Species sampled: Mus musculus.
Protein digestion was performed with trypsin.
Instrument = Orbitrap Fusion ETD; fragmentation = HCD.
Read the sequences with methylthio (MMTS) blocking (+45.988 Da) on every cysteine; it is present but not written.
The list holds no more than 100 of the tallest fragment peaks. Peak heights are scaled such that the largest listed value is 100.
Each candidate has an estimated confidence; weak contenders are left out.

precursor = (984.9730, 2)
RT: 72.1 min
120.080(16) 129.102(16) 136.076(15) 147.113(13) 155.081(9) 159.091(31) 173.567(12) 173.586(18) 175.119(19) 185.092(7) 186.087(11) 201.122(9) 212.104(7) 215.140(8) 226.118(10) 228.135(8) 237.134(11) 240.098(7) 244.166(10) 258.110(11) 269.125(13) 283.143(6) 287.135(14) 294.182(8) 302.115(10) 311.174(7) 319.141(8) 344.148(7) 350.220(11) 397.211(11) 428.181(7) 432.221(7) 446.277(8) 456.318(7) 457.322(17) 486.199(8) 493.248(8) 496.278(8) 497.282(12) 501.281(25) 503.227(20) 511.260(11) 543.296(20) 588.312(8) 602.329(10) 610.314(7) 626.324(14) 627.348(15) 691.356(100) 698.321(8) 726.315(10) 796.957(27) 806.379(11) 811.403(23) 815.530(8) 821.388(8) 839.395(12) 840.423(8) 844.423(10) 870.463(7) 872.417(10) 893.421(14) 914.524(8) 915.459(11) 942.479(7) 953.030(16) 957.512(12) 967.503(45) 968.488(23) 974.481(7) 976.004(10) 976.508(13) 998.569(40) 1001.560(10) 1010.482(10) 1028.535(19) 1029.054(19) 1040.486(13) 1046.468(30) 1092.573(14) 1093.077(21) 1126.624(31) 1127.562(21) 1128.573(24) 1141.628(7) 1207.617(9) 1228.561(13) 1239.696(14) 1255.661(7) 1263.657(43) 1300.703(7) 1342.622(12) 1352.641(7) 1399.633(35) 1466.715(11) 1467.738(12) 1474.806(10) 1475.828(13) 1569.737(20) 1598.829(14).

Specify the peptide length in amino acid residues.
Residue count: 20.

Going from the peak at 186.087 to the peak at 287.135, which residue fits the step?
A difference of 101.048 is observed; it matches threonine (T), residue mass 101.048.

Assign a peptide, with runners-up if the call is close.
GQTLGLGNTSFSDPFTGGGR - secure

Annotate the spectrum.
ion	m/z
y7	691.356
y14	1399.633
y16	1569.737
y1	175.119
imm(F)	120.080
b7	627.348
y9	893.421
b3	287.135
y12	1228.561
b3-H2O	269.125
y10	1040.486
y13	1342.622
b2	186.087
y8	806.379
GLG internal	228.135
b7-NH3	610.314